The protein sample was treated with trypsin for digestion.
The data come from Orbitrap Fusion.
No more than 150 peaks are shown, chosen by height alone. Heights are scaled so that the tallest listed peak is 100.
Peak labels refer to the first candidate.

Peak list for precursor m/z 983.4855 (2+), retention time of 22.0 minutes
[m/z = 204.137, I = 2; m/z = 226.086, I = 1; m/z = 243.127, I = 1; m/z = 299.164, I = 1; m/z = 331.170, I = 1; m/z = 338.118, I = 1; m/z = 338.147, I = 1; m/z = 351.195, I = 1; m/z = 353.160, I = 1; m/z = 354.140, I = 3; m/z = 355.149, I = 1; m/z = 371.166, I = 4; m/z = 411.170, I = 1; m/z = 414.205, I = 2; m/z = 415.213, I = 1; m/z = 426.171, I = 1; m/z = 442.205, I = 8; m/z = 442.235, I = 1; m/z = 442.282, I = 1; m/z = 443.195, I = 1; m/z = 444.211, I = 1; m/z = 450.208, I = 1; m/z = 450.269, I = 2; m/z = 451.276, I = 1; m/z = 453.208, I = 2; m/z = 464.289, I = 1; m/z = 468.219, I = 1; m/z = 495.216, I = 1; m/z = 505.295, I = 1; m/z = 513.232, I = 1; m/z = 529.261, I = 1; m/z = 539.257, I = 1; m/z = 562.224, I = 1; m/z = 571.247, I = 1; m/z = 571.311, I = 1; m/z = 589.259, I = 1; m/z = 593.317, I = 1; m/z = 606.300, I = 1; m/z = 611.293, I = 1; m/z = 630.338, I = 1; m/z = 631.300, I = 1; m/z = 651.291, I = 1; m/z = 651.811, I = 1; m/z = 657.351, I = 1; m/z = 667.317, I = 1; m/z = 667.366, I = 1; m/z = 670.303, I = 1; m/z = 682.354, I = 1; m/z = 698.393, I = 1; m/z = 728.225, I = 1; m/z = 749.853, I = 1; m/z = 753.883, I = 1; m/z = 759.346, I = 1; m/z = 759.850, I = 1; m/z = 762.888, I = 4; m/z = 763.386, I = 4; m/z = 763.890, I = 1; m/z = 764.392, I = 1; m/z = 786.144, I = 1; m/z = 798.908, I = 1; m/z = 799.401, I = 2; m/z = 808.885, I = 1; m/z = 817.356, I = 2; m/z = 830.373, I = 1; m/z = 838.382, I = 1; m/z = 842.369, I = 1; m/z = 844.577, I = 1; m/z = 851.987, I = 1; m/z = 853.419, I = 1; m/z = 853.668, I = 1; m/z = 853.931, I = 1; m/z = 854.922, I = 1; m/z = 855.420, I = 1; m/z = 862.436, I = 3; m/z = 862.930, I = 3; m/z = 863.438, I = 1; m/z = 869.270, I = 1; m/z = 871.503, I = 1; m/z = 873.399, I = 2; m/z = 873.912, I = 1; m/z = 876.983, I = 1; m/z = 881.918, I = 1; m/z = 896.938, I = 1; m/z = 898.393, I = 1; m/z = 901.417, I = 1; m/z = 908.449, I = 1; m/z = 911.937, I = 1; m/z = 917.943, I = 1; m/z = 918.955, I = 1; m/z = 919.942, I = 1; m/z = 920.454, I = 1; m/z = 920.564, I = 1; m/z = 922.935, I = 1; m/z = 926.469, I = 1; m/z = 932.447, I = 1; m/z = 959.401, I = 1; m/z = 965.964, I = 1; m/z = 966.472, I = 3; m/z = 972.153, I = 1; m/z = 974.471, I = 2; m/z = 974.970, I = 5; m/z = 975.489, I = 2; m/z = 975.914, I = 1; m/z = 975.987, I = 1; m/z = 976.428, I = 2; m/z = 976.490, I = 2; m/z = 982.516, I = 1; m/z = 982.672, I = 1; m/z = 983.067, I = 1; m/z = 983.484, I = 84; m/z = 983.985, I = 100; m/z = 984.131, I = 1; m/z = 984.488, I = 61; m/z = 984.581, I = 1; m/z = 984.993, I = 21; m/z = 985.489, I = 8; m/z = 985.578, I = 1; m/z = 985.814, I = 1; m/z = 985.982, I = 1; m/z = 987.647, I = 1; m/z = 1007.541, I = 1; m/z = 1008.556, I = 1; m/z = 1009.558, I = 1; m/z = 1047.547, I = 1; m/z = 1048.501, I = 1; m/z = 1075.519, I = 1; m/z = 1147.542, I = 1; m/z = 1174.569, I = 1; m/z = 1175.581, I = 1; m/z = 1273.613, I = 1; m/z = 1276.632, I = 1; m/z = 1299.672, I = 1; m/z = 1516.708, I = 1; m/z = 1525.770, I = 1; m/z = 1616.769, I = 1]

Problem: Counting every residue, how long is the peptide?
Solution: Peptide length = 18 residues.

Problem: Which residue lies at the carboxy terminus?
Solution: The residue is lysine (K).

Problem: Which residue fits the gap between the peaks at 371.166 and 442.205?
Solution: gap=71.039; residue=alanine (A); residue mass=71.037

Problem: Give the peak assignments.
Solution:
mz,ion
204.137,y2 +GK
450.269,y4 +VF
1007.541,y9
1299.672,y11 +YE
762.888,y14(2+) +PGA
862.436,y16(2+) +QA
926.469,y17(2+) +Q
371.166,b3 +NQQ
442.205,b4 +A
539.257,b5 +P
667.317,b7 +GA
830.373,b8 +Y
1174.569,b11 +ESK
651.811,b12(2+) +Q
1516.708,b14 +DV
881.918,b16(2+) +VF
753.883,y14-H2O(2+)
853.419,y16-H2O(2+)
917.943,y17-NH3(2+)
226.086,b2-NH3
353.160,b3-H2O
354.140,b3-NH3
749.853,b14-H2O(2+)
873.399,b16-NH3(2+)
901.417,b17-H2O(2+)
974.471,prec-H2O(2+)
974.970,prec-NH3(2+)
983.484,prec(2+)
451.276,y4 iso1
763.386,y14(2+) iso1
763.890,y14(2+) iso2
764.392,y14(2+) iso3
862.930,y16(2+) iso1
863.438,y16(2+) iso2
983.985,prec(2+) iso1
984.488,prec(2+) iso2
984.993,prec(2+) iso3
1175.581,b11 iso1

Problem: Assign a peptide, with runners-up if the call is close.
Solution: NQQAPGAYESKQDVVFGK
Certainty: high
Lower-ranked matches: none found

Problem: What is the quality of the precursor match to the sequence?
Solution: m/z calculated: 983.4869. Resulting error: -1.4 ppm.

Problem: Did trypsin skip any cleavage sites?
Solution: 1: after K11.

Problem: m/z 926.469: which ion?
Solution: For m/z 926.469, the assignment is y17(2+): the last 17 residues (QQAPGAYESKQDVVFGK), charge 2+.